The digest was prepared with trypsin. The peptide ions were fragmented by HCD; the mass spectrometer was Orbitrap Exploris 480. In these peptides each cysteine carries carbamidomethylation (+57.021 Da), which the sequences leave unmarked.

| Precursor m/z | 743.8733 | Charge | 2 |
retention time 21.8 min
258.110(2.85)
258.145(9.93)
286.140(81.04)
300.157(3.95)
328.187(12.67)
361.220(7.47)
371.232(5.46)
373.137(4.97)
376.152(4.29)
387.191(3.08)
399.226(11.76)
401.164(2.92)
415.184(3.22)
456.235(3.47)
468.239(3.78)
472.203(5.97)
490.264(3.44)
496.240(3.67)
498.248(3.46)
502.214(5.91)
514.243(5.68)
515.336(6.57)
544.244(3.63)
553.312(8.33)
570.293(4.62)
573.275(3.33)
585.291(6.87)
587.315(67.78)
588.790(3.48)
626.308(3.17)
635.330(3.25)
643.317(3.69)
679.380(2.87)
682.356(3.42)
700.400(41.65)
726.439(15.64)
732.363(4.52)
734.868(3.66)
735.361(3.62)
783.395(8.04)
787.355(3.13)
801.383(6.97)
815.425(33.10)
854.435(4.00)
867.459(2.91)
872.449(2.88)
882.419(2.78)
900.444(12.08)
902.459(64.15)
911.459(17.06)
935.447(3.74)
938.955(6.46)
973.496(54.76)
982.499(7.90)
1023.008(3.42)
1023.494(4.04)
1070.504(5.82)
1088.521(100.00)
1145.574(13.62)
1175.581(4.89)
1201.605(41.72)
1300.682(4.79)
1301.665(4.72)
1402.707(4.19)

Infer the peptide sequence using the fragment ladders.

For precursor m/z 743.8733 and charge 2+: neutral mass 1485.732 Da.

y fragments, read from the C-terminus, starting with one water and one proton (19.018):
y ion 361.220: +342.202 = a gap of unknown composition
y ion 490.264: +129.044 = E
y ion 587.315: +97.051 = P
y ion 700.400: +113.085 = L/I
y ion 815.425: +115.025 = D
y ion 902.459: +87.034 = S
y ion 973.496: +71.037 = A
y ion 1088.521: +115.025 = D
y ion 1201.605: +113.084 = L/I
y ion 1300.682: +99.077 = V
From the final y ion to the full peptide (MH+): 186.06 = a gap consistent with A + D, or E + G

b-ion series, N-terminus onward, starting at 1.007 (a proton):
b ion 286.140: +285.133 = a gap consistent with E + R, or V + W
b ion 399.226: +113.086 = L/I
b ion 585.291: +186.065 = a gap consistent with W, or A + D, or E + G
b ion 787.355: +202.064 = a gap consistent with A + M, or D + S

Sequence with mass gaps: [186.06 Da]VLDASDLPE[342.202 Da]. L is written for L/I.

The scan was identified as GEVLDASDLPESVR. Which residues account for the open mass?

Gap 186.06 -> GE (186.064)
Gap 342.202 -> SVR (342.202)
Calculated mass 1485.731 Da; observed 1485.732 Da.

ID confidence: 99%
Labelled peaks: [(258.145, "a3"), (286.140, "b3"), (300.157, "internal LDA"), (328.187, "internal VLD"), (361.220, "y3"), (371.232, "a4"), (387.191, "internal LDAS"), (399.226, "b4"), (490.264, "y4"), (496.240, "b5-H2O"), (570.293, "y5-NH3"), (585.291, "b6"), (587.315, "y5"), (700.400, "y6"), (734.868, "p-H2O++"), (735.361, "p-NH3++"), (787.355, "b8"), (815.425, "y7"), (882.419, "b9-H2O"), (902.459, "y8"), (973.496, "y9"), (1070.504, "y10-H2O"), (1088.521, "y10"), (1201.605, "y11"), (1300.682, "y12")]